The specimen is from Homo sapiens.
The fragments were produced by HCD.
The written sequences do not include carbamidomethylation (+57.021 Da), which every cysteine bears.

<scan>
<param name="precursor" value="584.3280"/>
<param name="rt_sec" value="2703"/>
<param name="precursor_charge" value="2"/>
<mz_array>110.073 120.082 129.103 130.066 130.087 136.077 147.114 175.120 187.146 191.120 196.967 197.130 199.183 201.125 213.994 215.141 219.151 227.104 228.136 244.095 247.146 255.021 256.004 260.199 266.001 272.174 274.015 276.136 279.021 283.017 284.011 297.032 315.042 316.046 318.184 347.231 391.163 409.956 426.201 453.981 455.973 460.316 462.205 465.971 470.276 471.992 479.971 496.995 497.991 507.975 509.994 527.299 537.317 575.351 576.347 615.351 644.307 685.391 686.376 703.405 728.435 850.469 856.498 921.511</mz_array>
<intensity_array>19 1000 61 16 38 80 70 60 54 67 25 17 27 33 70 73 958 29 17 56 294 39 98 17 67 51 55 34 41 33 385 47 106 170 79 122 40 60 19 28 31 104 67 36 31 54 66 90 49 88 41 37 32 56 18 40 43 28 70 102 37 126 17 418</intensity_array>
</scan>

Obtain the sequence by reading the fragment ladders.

Neutral mass 1166.641 Da (precursor m/z 584.3280, 2+).

From a start of water plus a proton (19.018), the y ions read from the C-terminal end:
y1 147.114: +128.096 = K
y2 260.199: +113.085 = L/I
y3 347.231: +87.032 = S
y4 460.316: +113.085 = L/I
y6 703.405: +243.089 = a gap (could be D + Q, or E + N, or G + W, in either order)
y7 850.469: +147.064 = F
y8 921.511: +71.042 = A
Final y -> MH+: 246.14 = a gap (could be F + V, in either order)

We read the b series from the N-terminus, starting from a proton (1.007):
b2 247.146: +246.139 = a gap (could be F + V, in either order)
b3 318.184: +71.038 = A

From these steps alone: [246.139 Da]AF[243.089 Da]LSLK. L is written for L/I.

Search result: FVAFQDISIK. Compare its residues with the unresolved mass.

FV weighs 246.137, for the gap of 246.139.
QD weighs 243.086, for the gap of 243.089.
The whole peptide comes to 1166.634 Da, against 1166.641 measured.

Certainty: 0.99
Labelled peaks: 120.082 Imm-F, 129.103 y1-H2O, 130.087 y1-NH3, 147.114 y1, 201.125 internal IS, 219.151 a2, 244.095 internal QD, 247.146 b2, 260.199 y2, 276.136 internal FQ, 318.184 b3, 347.231 y3, 391.163 internal FQD, 460.316 y4, 462.205 internal AFQD, 685.391 y6-H2O, 686.376 y6-NH3, 703.405 y6, 850.469 y7, 921.511 y8